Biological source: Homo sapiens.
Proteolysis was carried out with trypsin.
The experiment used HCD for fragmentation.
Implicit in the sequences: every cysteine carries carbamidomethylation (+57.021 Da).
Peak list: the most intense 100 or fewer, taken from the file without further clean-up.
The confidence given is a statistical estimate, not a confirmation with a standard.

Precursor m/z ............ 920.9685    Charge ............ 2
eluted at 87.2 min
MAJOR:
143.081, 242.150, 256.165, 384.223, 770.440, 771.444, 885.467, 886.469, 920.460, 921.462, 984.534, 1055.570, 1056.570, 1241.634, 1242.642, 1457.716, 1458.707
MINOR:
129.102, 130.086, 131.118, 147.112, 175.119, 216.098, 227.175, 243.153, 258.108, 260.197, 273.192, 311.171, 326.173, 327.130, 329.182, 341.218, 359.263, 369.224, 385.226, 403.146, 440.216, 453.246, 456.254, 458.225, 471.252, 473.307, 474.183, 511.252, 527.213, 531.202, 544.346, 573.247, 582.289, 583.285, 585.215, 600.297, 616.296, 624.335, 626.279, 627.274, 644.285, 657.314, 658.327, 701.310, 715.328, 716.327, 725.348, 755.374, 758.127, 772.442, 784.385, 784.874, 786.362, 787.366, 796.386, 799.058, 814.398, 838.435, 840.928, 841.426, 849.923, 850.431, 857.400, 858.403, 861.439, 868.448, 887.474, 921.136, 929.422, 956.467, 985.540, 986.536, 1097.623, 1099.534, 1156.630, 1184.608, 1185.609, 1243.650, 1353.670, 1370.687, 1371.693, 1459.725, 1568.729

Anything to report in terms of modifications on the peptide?
Yes, the peptide is modified: carbamylation on the N-terminus.

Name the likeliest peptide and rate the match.
[Carbamyl]-VLQSEGEAVDPEANVIK (prob. 0.99)

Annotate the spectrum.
{"770.440": "y7", "885.467": "y8", "1241.634": "y12", "1055.570": "y10", "984.534": "y9", "1457.716": "y14", "242.150": "internal LQ", "256.165": "b2", "771.444": "y7 isotope", "1242.642": "y12 isotope", "886.469": "y8 isotope", "143.081": "b1", "1056.570": "y10 isotope", "384.223": "b3", "582.289": "b5-H2O", "985.540": "y9 isotope", "1370.687": "y13", "471.252": "b4", "147.112": "y1", "453.246": "b4-H2O", "1184.608": "y11", "786.362": "b7", "329.182": "internal LQS", "784.385": "y15-H2O++", "260.197": "y2", "1243.650": "y12 2nd isotope", "1371.693": "y13 isotope", "473.307": "y4", "544.346": "y5", "311.171": "internal LQS-H2O", "857.400": "b8", "129.102": "y1-H2O", "887.474": "y8 2nd isotope", "216.098": "internal QS", "784.874": "y15-NH3++", "385.226": "b3 isotope", "657.314": "b6", "1185.609": "y11 isotope", "841.426": "y16-H2O++ isotope", "850.431": "y16++ isotope", "858.403": "b8 isotope", "511.252": "internal PEANV", "600.297": "b5", "458.225": "internal LQSE", "130.086": "y1-NH3", "258.108": "internal GEA", "772.442": "y7 2nd isotope", "986.536": "y9 2nd isotope", "624.335": "internal PEANVI", "243.153": "internal LQ isotope", "849.923": "y16++", "403.146": "internal SEGE", "787.366": "b7 isotope", "840.928": "y16-H2O++", "359.263": "y3", "956.467": "b9", "1568.729": "y15-NH3"}

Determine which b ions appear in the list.
b1, b2, b3, b4, b5, b6, b7, b8 and b9.

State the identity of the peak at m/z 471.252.
What appears at m/z 471.252 is b4, namely the first 4 residues (VLQS), charge 1+.

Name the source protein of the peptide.
MAX gene-associated protein (MGA, Q8IWI9), residues 1993 to 2009.

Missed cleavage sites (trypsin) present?
The peptide contains none.